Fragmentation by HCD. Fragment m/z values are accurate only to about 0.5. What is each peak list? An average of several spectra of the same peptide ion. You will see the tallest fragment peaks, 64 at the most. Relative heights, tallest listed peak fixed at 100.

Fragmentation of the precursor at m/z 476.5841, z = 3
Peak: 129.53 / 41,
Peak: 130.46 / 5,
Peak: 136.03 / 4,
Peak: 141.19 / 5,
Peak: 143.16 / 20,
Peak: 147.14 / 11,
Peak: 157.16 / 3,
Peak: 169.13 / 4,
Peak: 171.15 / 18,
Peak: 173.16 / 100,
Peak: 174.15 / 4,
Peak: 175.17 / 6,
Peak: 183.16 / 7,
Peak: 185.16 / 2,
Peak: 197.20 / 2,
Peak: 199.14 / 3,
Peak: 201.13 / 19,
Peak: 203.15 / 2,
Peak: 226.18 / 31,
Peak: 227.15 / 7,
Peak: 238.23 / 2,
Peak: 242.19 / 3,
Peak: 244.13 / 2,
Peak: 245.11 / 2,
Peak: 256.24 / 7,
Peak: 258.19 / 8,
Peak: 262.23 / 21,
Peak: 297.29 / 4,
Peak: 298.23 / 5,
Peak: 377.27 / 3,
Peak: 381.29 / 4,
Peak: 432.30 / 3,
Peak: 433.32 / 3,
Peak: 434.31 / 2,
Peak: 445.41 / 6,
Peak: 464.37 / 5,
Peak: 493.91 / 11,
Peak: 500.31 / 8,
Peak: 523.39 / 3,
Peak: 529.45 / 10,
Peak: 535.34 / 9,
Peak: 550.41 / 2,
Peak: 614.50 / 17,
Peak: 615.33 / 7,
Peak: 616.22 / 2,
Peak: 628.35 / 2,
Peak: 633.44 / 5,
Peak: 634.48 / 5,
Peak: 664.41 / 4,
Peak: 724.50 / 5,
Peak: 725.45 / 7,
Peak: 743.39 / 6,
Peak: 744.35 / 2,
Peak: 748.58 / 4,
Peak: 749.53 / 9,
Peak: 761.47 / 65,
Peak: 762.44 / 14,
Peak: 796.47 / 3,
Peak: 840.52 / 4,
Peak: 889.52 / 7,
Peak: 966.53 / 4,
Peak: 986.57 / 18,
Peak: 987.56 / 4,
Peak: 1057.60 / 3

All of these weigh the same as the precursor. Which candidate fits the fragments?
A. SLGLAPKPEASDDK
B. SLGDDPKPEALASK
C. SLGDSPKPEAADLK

SLGLAPKPEASDDK, labeled A. A count of matched b and y ions gives 17 for A, 5 for B and 6 for C.

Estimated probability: 99%
Fragment ions: 147.14 (y1), 262.23 (y2), 377.27 (y3), 464.37 (y4), 535.34 (y5), 664.41 (y6), 761.47 (y7), 381.29 (y7²⁺), 889.52 (y8), 445.41 (y8²⁺), 986.57 (y9), 493.91 (y9²⁺), 1057.60 (y10), 529.45 (y10²⁺), 614.50 (y12²⁺), 201.13 (b2), 258.19 (b3), 129.53 (b3²⁺), 743.39 (y7-H2O), 183.16 (b2-H2O), 173.16 (a2), 762.44 (y7 M+1), 987.56 (y9 M+1)